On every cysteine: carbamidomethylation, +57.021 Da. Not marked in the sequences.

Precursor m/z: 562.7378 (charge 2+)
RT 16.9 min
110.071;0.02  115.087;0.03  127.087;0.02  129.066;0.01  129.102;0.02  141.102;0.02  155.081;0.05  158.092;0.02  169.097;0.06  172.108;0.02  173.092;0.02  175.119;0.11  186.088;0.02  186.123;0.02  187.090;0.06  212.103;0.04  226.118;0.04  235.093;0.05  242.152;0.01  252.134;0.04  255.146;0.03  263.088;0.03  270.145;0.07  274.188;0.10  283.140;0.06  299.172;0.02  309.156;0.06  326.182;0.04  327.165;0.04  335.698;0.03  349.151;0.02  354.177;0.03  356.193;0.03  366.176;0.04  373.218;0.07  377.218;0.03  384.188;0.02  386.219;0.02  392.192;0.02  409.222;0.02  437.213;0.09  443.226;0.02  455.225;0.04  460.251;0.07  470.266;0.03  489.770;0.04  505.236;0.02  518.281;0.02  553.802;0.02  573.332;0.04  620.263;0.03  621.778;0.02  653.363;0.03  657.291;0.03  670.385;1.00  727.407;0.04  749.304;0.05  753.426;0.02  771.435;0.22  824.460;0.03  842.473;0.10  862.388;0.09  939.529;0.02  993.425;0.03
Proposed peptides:
* MMLEDQSDR	90%
Modifications: none
Chemical formula: C43H73N13O18S2
Calculated mass: 1123.4638 Da
Error: -2.4 ppm
Matched intensity: 12%
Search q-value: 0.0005
Species: Bos taurus
Precursor neutral mass: 1123.461 Da
Order not shown by the fragments: Q6-D8
Assigned peaks: 175.119 y1; 862.388 y7; 749.304 y6; 235.093 a2; 263.088 b2; 620.263 y5; 993.425 y8; 505.236 y4; 158.092 y1-17

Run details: Derived from Bos taurus. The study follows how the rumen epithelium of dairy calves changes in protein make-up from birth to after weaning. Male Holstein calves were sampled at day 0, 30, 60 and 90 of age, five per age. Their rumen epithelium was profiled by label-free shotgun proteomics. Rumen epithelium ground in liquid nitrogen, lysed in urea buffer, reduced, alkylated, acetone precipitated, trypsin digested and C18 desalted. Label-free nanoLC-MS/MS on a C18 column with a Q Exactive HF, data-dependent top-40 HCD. Experimental condition: strain: Holstein; material: rumen epithelium. Proteins were subjected to digestion with trypsin. Mass spectrometer Q Exactive HF, fragmentation HCD.